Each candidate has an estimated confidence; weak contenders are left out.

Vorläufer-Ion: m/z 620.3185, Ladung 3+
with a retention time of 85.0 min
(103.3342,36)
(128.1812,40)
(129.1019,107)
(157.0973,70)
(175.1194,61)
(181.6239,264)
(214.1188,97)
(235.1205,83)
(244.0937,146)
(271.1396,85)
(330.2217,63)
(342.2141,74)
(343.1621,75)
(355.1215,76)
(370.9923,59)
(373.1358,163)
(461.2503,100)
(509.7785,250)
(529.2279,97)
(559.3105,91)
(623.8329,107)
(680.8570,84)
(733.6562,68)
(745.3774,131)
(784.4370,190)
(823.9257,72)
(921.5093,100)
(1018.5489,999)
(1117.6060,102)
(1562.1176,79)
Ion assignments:
- GV-28 internal, 129.1019
- GV internal, 157.0973
- y1, 175.1194
- b3, 214.1188
- PH internal, 235.1205
- EN internal, 244.0937
- b4, 271.1396
- VEN internal, 343.1621
- ENE internal, 373.1358
- y7^2, 461.2503
- y8^2, 509.7785
- y9^2, 559.3105
- y10^2, 623.8329
- y11^2, 680.8570
- y12^2, 745.3774
- y6, 784.4370
- y8, 1018.5489
Best match: GGVGVENEVPHFVYISR, 0.99
Mods: none; Theoretical neutral mass: 1857.9373 Da; Precursor error: -2.0 ppm; Backbone bonds with an ion: 10 of 16; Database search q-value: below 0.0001; Neutral mass: 1857.934 Da

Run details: The sample originates from Arabidopsis thaliana. Recorded for this sample: genotype: DCS2 overexpression (YFP tag); treatment: immunoprecipitation bait DCS2 (YFP tag). The proteins had been digested by trypsin. MS/MS on Orbitrap Fusion, fragmentation by HCD.